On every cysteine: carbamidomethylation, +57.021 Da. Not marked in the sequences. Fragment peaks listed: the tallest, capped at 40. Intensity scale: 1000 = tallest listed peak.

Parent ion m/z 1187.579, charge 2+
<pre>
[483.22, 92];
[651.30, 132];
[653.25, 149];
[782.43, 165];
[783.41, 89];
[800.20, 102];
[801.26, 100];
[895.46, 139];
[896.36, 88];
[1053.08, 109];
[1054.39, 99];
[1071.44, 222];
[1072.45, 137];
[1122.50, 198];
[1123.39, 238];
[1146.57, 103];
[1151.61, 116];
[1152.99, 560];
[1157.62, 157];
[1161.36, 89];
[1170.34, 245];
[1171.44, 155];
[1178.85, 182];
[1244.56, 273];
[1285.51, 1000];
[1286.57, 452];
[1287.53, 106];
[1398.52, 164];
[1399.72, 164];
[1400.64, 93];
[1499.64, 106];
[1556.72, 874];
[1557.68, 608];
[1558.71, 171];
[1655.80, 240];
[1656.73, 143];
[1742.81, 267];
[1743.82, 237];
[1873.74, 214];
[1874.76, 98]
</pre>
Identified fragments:
1285.51 y10
1556.72 y13
1557.68 y13 M+1
1286.57 y10 M+1
1742.81 y15
1655.80 y14
1743.82 y15 M+1
1071.44 b11-H2O
1873.74 y16
1122.50 y9
1178.85 parent-H2O++
782.43 y6
1398.52 y11
653.25 y5
1656.73 y14 M+1
895.46 y7
1499.64 y12
800.20 b8-H2O
1874.76 y16 M+1
483.22 b5-H2O
783.41 y6 M+1
896.36 y7 M+1
Sequence: NEGSIMSVGTIYNILETFEEK
Posterior probability: 0.99
Modified residues: none
Monoisotopic mass: 2373.1410 Da
Intensity explained: 66%
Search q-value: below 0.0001
Residues the ladder does not order: N1-I5, N13-I14, T17-K21

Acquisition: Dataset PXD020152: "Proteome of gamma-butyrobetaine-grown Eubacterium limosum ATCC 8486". The origin of the sample is Eubacterium limosum. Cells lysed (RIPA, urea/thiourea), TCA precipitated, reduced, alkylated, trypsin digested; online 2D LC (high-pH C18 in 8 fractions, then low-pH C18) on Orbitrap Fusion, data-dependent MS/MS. Conditions of this sample: strain: ATCC 8486; genome: CP019962.1; material: cells; treatment: gamma-butyrobetaine as growth substrate; dose: 50 mM; medium: defined anaerobic low salt medium. The protease used was trypsin. Mass spectrometer used: Orbitrap Fusion. Fragment tolerance: 0.5 m/z.